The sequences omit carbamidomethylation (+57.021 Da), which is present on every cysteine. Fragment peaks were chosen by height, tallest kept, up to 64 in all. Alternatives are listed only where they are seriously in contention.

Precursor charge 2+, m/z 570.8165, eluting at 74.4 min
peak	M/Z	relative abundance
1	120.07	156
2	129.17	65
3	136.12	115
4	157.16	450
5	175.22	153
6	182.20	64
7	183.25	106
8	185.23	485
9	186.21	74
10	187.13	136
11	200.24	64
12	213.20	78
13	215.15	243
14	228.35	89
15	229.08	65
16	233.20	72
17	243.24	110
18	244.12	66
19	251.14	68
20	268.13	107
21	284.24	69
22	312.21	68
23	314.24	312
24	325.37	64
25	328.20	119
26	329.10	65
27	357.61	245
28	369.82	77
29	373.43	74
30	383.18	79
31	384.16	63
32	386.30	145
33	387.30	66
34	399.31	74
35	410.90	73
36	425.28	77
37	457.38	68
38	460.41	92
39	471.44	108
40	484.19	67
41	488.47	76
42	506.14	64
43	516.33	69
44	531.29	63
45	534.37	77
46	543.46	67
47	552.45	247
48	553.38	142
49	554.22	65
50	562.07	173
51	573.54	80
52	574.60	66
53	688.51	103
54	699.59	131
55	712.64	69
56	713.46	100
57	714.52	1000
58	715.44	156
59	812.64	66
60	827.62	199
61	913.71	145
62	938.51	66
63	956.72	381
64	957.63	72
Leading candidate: ALELPELAER (prob. 0.99)
Calculated monoisotopic mass: 1139.6186 Da | Error: -0.2 ppm | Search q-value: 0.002 | Protein match: Uncharacterized protein (DR_0887, Q9RVY4) | Position in protein: 109-118 | Organism: Deinococcus radiodurans | Neutral mass: 1139.618 Da
Peaks accounted for:
157.16: a2
175.22: y1
185.23: b2
314.24: b3
399.31: a4
471.44: y4-NH3
488.47: y4
562.07: p-H2O^2+
714.52: y6
715.44: y6 13C
827.62: y7
956.72: y8
957.63: y8 13C

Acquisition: Digest: trypsin. Fragmentation by HCD. Fragment m/z values are accurate only to about 0.5.